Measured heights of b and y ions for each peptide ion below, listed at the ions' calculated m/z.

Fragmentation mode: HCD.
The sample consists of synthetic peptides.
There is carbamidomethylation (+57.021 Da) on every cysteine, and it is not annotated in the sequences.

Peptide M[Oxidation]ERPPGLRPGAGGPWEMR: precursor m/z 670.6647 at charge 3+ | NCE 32
175.119 46 y1
306.159 88 y2
433.186 10 b3
477.253 23 b8++
529.248 20 y10++
607.298 7 y11++
646.830 14 b13++
740.878 17 y14++
788.396 11 b15++
789.404 100 y15++
797.397 9 b7
832.377 10 y7
852.917 49 b16++
903.414 9 y8
918.438 6 b17++
960.436 12 y9
1057.488 50 y10

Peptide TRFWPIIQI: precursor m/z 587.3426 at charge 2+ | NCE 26
132.102 7 y1
258.156 3 b2
260.160 28 y2
344.682 21 b5++
373.245 8 y3
401.224 16 b6++
405.224 2 b3
457.766 17 b7++
521.795 9 b8++
583.381 13 y5
591.304 28 b4
801.441 88 b6
914.525 100 b7
1042.583 21 b8

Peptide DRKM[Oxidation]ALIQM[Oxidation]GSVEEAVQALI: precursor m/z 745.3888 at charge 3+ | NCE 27
132.102 6 y1
245.186 17 y2
272.135 1 b2
316.223 2 y3
444.282 3 y4
681.847 5 b12++
746.368 7 b13++
810.890 34 b14++
844.471 2 b7
846.408 100 b15++
895.942 54 b16++
959.972 31 b17++
982.016 3 y18++
995.490 60 b18++
1052.032 6 b19++